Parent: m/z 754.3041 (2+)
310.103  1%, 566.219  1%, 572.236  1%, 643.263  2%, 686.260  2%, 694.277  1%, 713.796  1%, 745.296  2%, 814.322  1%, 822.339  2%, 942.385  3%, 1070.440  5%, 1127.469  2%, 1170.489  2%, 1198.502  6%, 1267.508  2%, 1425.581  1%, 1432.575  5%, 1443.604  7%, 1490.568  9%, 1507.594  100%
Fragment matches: y3 +SM[Oxidation]G (310.103); y6 +QGA (566.219); y7 +Q (694.277); y8 +Q (822.339); b6 (686.260); b7 +Q (814.322); b8 +Q (942.385); b9 +Q (1070.440); b10 +G (1127.469); b11 +A (1198.502); b12^2 +S (643.263); b13 +M[Oxidation] (1432.575); b12-H2O (1267.508); a11 (1170.489); parent-H2O^2 (745.296); parent (1507.594)
Best candidate: PDSRDDQQQGASM[Oxidation]G (confidence 0.99)
Modified residues: oxidation on M13; Monoisotopic mass: 1506.6005 Da; Share of listed intensity explained: 88%; Backbone bonds with an ion: 8 of 13; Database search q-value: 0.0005; Protein's organism: Rattus norvegicus

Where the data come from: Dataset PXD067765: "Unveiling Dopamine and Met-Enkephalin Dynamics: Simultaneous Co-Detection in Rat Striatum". organism=Rattus norvegicus. Fast-scan cyclic voltammetry at carbon microelectrodes was used to co-detect dopamine and met-enkephalin release in rat striatal slices under electrical stimulation of varying parameters. Peptides released from slices were captured on C18 microbeads and analysed by mass spectrometry to validate the enkephalin signals. The sample: material: striatal slice releasate; extract: C18 microbead capture. Was there a digestion step? No, the peptides were measured without protease treatment. These spectra were measured on timsTOF Pro 2.